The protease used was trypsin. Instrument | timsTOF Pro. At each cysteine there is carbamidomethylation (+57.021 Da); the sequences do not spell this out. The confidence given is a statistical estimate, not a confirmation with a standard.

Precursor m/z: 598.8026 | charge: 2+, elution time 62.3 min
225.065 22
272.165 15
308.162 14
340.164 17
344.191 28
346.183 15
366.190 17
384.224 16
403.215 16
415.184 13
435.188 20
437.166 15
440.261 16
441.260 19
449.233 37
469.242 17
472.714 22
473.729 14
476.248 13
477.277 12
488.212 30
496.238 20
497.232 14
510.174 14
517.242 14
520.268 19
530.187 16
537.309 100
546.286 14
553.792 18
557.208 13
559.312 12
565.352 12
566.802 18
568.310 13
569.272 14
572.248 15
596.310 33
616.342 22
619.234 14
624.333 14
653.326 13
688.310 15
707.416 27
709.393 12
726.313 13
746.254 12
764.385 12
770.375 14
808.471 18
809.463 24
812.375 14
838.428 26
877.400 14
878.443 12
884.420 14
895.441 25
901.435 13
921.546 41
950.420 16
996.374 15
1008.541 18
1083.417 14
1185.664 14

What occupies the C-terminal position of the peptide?
It is lysine (K).

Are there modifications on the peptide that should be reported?
Modifications to report: none.

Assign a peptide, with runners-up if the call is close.
MGLGEIFSQSK (99%)

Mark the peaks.
344.19: y3-H2O
449.23: y4
488.21: b5
596.31: y5
709.39: y6
838.43: y7
878.44: y8-NH3
895.44: y8
1008.54: y9

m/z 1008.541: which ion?
The ion y9 gives the peak at m/z 1008.541; it corresponds to the last 9 residues (LGEIFSQSK), charge 1+.

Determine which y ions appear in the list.
y4, y5, y6, y7, y8 and y9.

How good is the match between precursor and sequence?
Theory gives m/z 598.8026; the error is then -0.1 ppm.

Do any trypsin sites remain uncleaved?
There are none.